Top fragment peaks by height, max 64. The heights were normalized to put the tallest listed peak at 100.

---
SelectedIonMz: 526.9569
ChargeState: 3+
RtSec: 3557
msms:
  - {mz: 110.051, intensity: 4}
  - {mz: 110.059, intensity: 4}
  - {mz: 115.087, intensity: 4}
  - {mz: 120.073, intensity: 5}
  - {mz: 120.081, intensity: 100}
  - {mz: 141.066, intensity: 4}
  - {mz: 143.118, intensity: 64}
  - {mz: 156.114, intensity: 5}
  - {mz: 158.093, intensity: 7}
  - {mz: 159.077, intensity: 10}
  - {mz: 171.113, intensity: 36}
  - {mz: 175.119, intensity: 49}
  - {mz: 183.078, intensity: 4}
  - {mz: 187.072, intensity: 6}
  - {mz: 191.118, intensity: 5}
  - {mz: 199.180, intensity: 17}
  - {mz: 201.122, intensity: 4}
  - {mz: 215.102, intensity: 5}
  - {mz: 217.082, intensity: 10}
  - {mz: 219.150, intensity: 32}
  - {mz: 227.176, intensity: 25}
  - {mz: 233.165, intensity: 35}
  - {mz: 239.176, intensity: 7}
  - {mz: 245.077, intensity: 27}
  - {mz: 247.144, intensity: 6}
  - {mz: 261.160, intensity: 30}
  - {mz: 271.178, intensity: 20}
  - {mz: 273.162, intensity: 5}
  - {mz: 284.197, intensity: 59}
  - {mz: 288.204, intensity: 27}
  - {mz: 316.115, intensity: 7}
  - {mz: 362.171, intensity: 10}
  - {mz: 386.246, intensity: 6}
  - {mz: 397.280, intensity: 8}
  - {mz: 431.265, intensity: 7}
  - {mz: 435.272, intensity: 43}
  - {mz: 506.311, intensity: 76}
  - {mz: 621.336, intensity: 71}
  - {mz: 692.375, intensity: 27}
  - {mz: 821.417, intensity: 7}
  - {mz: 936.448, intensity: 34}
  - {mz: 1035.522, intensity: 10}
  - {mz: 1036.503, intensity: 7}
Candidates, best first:
1. GLLLFVDEADAFLR (confidence 0.99)
Modified residues: none
Elemental formula: C74H115N17O21
Monoisotopic mass: 1577.8453 Da
Backbone bonds with an ion: 12 of 13
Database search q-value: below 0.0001
Residues whose order the peaks leave open: G1-L2
Ions assigned: 175.119 y1; 288.204 y2; 435.272 y3; 506.311 y4; 621.336 y5; 692.375 y6; 821.417 y7; 936.448 y8; 1035.522 y9; 171.113 b2; 284.197 b3; 397.280 b4; 158.093 y1-17; 271.178 y2-17; 143.118 a2; 159.077 int AD-28; 187.072 int AD; 199.180 int LL-28; 215.102 int VD; 217.082 int DE-28; 219.150 int FV-28; 227.176 int LL; 233.165 int LF-28; 245.077 int DE; 247.144 int FV; 261.160 int LF; 316.115 int DEA; 362.171 int FVD; 120.081 imm(F)

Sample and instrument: Biological source: Homo sapiens. Enzyme: trypsin. The instrument in this experiment was Q Exactive; ions were fragmented by HCD.